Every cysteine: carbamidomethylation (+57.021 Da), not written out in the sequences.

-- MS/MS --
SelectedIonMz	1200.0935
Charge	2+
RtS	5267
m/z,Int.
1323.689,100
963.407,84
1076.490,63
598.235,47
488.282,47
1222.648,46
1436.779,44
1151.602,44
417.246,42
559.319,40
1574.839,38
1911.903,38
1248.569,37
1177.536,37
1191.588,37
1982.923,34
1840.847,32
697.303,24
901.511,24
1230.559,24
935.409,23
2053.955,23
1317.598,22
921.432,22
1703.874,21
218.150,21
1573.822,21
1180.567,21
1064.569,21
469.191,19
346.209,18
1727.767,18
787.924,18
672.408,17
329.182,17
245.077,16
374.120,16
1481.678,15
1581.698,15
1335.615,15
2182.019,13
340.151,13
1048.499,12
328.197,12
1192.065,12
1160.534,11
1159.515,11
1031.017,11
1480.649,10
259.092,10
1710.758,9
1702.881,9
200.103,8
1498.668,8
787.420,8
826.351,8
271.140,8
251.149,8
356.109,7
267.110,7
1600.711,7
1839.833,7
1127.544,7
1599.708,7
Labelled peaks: y2 +AK 218.15, y3 +Q 346.21, y4 +A 417.25, y5 +A 488.28, y6 +A 559.32, y7 +L 672.41, y9 +TQ 901.51, y10 +Y 1064.57, y11 +S 1151.60, y12 +A 1222.65, y13 +T 1323.69, y14 +L 1436.78, y15 +H 1573.82, y15 2+ 787.42, y16 +E 1702.88, b3 +[Gln->pyro-Glu]-QLD 340.15, b4 +E 469.19, b5 +E 598.24, b6 +V 697.30, b7 +E 826.35, b8 +H 963.41, b9 +L 1076.49, b10 +T 1177.54, b11 +A 1248.57, b12 +S 1335.62, b13 +Y 1498.67, b14 +T 1599.71, b15 +Q 1727.77, b16 +L 1840.85, b17 +A 1911.90, b18 +A 1982.92, b19 +A 2053.96, b20 +Q 2182.02, y3-H2O 328.20, y3-NH3 329.18, b10-H2O 1159.52, b10-NH3 1160.53, b11-H2O 1230.56, b12-H2O 1317.60, b13-H2O 1480.65, b14-H2O 1581.70, b15-NH3 1710.76, a8 935.41, a9 1048.50, parent-NH3 2+ 1191.59, internal AQ 200.10, internal DE 245.08, internal HL 251.15, internal EE 259.09, internal EH 267.11, internal AAQ 271.14, internal DEE-H2O 356.11, internal DEE 374.12, y15 iso1 1574.84, b14 iso1 1600.71
Sequence: [Gln->pyro-Glu]-QLDEEVEHLTASYTQLAAAQAK 0.99
Calculated monoisotopic mass: 2398.1652 Da
Precursor mass error: +3.0 ppm
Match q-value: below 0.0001
Protein's organism: Sordaria macrospora
Observed mass: 2398.172 Da

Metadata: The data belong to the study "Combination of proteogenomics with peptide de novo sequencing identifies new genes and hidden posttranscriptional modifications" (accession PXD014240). Material from Sordaria macrospora was analysed. Recorded for this sample: strain: R19027 (wild type); genotype: wild type; genome: PRJNA391581; material: mycelium; time: 7 days; medium: BMM liquid medium; method: trypsin digestion, pH 8. The protein sample was treated with trypsin for digestion.